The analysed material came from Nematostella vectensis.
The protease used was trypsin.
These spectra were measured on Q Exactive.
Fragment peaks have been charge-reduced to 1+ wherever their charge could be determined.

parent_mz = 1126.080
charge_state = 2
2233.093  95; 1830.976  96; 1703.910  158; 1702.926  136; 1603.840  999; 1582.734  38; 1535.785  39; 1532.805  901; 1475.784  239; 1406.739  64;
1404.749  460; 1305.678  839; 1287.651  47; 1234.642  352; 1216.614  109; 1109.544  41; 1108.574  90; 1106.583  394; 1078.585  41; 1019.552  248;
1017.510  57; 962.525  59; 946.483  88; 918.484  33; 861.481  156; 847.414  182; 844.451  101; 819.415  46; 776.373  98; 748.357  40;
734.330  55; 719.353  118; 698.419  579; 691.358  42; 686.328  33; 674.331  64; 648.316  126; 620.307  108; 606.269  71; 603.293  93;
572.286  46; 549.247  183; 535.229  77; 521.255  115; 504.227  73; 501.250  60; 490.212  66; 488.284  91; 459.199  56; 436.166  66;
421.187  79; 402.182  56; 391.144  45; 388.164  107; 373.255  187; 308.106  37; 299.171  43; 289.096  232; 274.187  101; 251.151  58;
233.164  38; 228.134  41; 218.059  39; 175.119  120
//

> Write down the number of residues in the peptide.
The peptide has 22 residues.

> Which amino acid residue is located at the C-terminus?
R, that is, arginine.

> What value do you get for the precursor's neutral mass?
First m/z − 1.00728, then × 2: 2250.145 Da.

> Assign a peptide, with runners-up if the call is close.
{"LFC[+57.0215]GAVAGAVAQSGTYPLDVVR": "confident, 99%"}

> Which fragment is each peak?
175.119 is y1; 218.059 is internal C[+57.0215]G; 228.134 is internal GAV; 233.164 is a2; 274.187 is y2; 289.096 is internal C[+57.0215]GA; 299.171 is internal VAQ; 308.106 is internal FC[+57.0215]; 373.255 is y3; 388.164 is internal C[+57.0215]GAV; 421.187 is b3; 436.166 is internal FC[+57.0215]GA; 488.284 is y4; 521.255 is a5; 549.247 is b5; 648.316 is b6; 691.358 is a7; 698.419 is y6; 719.353 is b7; 776.373 is b8; 819.415 is a9; 844.451 is y7-NH3; 847.414 is b9; 861.481 is y7; 918.484 is a10; 946.483 is b10; 962.525 is y8; 1017.510 is b11; 1019.552 is y9; 1106.583 is y10; 1234.642 is y11; 1305.678 is y12; 1404.749 is y13; 1475.784 is y14; 1532.805 is y15; 1603.840 is y16; 1702.926 is y17; 1830.976 is y19